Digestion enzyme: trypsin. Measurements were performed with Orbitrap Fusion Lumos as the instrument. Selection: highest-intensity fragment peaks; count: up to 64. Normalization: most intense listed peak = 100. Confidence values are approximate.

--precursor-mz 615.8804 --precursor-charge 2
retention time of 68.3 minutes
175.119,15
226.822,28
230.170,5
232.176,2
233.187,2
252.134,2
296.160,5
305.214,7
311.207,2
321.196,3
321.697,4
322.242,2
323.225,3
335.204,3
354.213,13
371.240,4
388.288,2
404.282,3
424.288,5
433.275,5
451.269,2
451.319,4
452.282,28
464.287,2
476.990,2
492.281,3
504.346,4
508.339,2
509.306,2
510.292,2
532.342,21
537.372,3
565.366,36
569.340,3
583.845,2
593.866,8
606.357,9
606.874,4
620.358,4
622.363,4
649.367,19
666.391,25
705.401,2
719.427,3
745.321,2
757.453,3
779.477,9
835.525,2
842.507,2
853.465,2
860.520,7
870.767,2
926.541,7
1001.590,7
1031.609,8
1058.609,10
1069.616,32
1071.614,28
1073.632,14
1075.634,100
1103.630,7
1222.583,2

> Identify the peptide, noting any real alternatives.
1) [TMTpro]-FLPPTPVR (confidence 0.98)

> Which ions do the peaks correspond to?
  175.119 y1+
  296.160 int. PPT
  305.214 intact tag
  354.213 y3-NH3+
  371.240 y3+
  424.288 a1+
  452.282 b1+
  492.281 int. PPTPV
  537.372 a2+
  565.366 b2+
  569.340 y5+
  606.874 precursor-H2O++
  649.367 y6-NH3+
  666.391 y6+
  779.477 y7+
  842.507 b5-H2O+
  860.520 b5+

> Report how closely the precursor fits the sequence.
m/z (calc) = 615.8801; error = +0.5 ppm.

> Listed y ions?
y1, y3, y5, y6 and y7.

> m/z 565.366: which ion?
The peak at m/z 565.366 comes from b2+, that is, the first 2 residues (FL), charge 1+.